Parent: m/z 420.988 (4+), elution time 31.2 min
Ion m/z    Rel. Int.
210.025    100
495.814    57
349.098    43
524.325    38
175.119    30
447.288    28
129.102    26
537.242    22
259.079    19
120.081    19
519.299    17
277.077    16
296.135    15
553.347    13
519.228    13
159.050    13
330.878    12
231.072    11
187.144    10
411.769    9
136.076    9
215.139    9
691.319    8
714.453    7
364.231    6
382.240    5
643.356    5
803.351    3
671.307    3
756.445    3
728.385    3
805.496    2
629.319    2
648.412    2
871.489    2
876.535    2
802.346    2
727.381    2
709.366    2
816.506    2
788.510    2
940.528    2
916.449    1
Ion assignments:
- y1, 175.12
- b3, 296.14
- y9^3+, 330.88
- y11^3+, 382.24
- y7^2+, 411.77
- y8^2+, 447.29
- y9^2+, 495.81
- b6-H2O, 519.23
- y10^2+, 524.33
- b6, 537.24
- y5, 553.35
- b8, 691.32
- y8-NH3, 876.54
Call: GTHPGSPGPALRPLPAR (prob. 0.99)
Modifications: none; Calculated monoisotopic mass: 1679.9220 Da; Bond coverage: 8 of 16; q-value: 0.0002; Source protein: Zinc finger protein 444 (Zfp444, Q3TDV8); Protein positions: 234-250; Observed mass: 1679.923 Da; Residues the ladder does not order: G1-H3, P4-S6, L11-R12, P13-A16

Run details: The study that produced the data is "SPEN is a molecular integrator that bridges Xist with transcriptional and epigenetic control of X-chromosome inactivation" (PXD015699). Derived from Mus musculus. Experimental condition: material: nuclear extract; extract: GFP-trap immunoprecipitate. Protein cleavage by trypsin. The instrument in this experiment was Q Exactive HF-X; ions were fragmented by HCD.